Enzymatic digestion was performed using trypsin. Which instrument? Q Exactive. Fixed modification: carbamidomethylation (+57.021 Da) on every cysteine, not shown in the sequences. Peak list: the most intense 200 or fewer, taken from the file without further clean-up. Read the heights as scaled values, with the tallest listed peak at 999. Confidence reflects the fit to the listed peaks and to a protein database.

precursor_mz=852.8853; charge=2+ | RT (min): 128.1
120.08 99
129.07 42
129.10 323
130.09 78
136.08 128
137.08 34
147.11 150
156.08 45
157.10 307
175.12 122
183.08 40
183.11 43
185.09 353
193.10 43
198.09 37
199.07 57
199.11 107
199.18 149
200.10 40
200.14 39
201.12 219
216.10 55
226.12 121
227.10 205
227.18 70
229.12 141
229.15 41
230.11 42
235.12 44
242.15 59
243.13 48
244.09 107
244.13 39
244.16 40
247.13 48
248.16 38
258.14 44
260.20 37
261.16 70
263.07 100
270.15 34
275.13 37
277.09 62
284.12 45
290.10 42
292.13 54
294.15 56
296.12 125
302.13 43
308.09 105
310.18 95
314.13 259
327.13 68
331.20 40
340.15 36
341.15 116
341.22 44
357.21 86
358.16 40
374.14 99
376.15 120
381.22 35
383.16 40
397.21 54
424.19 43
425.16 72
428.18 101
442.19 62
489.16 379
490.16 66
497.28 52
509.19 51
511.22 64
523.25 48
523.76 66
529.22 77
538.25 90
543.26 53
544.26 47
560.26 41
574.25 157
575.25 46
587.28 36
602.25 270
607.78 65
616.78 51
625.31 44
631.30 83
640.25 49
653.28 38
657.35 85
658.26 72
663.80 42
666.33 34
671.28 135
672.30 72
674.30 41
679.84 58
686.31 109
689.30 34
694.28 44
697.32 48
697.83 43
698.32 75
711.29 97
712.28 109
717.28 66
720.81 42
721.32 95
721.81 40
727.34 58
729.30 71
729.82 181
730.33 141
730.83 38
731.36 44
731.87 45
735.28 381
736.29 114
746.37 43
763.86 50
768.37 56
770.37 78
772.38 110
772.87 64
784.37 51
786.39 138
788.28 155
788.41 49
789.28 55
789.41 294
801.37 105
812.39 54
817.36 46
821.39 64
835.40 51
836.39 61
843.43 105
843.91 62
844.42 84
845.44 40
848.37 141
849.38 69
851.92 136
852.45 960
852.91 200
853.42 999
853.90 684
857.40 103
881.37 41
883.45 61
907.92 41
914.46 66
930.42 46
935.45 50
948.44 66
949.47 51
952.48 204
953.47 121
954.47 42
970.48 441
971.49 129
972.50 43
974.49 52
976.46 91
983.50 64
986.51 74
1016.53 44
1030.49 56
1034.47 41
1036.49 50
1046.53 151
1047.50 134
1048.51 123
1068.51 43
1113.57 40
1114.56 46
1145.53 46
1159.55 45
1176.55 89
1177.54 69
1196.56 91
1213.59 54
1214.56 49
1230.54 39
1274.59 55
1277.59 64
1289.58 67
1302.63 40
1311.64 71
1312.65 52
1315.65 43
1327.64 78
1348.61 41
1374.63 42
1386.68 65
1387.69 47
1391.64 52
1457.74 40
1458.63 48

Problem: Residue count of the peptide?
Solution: Number of residues: 15.

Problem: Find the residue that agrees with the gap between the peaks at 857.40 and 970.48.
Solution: The residue mass of leucine or isoleucine (L/I) is 113.08, which matches the gap of 113.08.

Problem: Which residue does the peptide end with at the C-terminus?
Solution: Aspartate (D)

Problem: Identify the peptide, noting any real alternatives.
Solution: SPENTEAKLPEM(+15.99)DID, almost certain

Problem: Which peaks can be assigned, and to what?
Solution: 157.10 -> a2 | 185.09 -> b2 | 229.12 -> y2-H2O | 247.13 -> y2 | 284.12 -> internal TEA-H2O | 296.12 -> b3-H2O | 302.13 -> internal TEA | 314.13 -> b3 | 341.15 -> internal PEN | 374.14 -> internal PEM(+15.99) | 376.15 -> internal M(+15.99)DI | 428.18 -> b4 | 442.19 -> internal PENT | 489.16 -> internal PEM(+15.99)D | 490.16 -> internal PEM(+15.99)D+i | 509.19 -> y4 | 511.22 -> b5-H2O | 529.22 -> b5 | 602.25 -> internal PEM(+15.99)DI | 640.25 -> b6-H2O | 658.26 -> b6 | 663.80 -> b12-NH3²⁺ | 671.28 -> y6-CH4SO | 672.30 -> b12²⁺ | 711.29 -> b7-H2O | 712.28 -> b7-NH3 | 717.28 -> y6-H2O | 720.81 -> b13-H2O²⁺ | 721.32 -> b13-NH3²⁺ | 729.30 -> b7 | 729.82 -> b13²⁺ | 735.28 -> y6 | 736.29 -> y6+i | 784.37 -> y7-CH4SO | 848.37 -> y7 | 849.38 -> y7+i | 857.40 -> b8 | 952.48 -> b9-H2O | 970.48 -> b9 | 971.49 -> b9+i | 976.46 -> y8 | 983.50 -> y9-CH4SO | 1030.49 -> y9-NH3 | 1047.50 -> y9 | 1048.51 -> y9+i | 1176.55 -> y10 | 1177.54 -> y10+i | 1196.56 -> b11 | 1213.59 -> y11-CH4SO | 1277.59 -> y11 | 1327.64 -> y12-CH4SO | 1374.63 -> y12-NH3 | 1391.64 -> y12 | 1458.63 -> b13

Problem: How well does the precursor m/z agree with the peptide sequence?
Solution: Theory gives m/z 852.8853; the error is then 0.0 ppm.